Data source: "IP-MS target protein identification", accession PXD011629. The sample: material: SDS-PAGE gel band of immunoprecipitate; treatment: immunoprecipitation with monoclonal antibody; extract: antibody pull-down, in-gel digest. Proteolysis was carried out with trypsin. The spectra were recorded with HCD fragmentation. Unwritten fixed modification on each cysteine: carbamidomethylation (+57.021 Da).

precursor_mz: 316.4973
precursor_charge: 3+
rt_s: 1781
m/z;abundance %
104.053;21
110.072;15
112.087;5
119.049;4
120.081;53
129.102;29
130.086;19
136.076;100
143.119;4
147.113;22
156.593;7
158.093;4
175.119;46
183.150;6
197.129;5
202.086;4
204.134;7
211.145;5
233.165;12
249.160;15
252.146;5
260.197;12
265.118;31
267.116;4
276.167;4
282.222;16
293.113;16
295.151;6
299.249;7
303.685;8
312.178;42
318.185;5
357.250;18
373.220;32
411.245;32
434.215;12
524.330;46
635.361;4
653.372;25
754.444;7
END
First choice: MYELVHR (secure)
PTMs: none
Error: +0.6 ppm
Bonds covered: 5 of 6
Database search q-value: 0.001
Protein: mRNA export factor GLE1 (GLE1, Q53GS7)
Position in protein: 134-140
Measured neutral mass: 946.470 Da
Labelled peaks: 175.119 = y1, 312.178 = y2, 156.593 = y2(2+), 411.245 = y3, 524.330 = y4, 653.372 = y5, 158.093 = y1-NH3, 295.151 = y2-NH3, 635.361 = y5-H2O, 318.185 = y5-H2O(2+), 267.116 = a2, 265.118 = int(YE-CO), 293.113 = int(YE), 104.053 = immonium M, 110.072 = immonium H, 112.087 = immonium R-NH3, 136.076 = immonium Y